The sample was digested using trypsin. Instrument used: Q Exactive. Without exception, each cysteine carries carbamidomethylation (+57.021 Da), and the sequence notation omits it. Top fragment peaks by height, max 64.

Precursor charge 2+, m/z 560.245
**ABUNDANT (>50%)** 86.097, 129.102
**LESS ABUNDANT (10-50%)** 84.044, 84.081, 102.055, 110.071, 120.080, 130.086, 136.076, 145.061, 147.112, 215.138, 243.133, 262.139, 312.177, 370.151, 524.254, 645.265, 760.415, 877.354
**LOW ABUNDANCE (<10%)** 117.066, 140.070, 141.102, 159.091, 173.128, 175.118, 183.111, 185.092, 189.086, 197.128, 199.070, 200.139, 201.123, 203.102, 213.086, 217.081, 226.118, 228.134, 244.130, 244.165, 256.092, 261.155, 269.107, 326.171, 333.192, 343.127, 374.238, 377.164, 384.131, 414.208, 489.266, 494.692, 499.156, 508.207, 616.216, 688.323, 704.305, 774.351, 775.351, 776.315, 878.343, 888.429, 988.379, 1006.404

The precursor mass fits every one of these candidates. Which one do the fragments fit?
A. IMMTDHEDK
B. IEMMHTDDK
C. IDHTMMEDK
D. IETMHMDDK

D, which is IETMHMDDK.

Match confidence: firm, 99%
Annotation: imm. E-H2O = 84.04 | imm. K-NH3 = 84.08 | imm. L/I = 86.10 | imm. E = 102.06 | imm. H = 110.07 | y1-H2O = 129.10 | y1-NH3 = 130.09 | y1 = 147.11 | a2 = 215.14 | b2 = 243.13 | y2-H2O = 244.13 | y2 = 262.14 | internal-MH = 269.11 | b3-H2O = 326.17 | y3 = 377.16 | internal-HMD = 384.13 | y8-H2O²⁺ = 494.69 | internal-HMDD = 499.16 | y4 = 508.21 | y5 = 645.27 | y6 = 776.32 | y7 = 877.35 | y8-H2O = 988.38 | y8 = 1006.40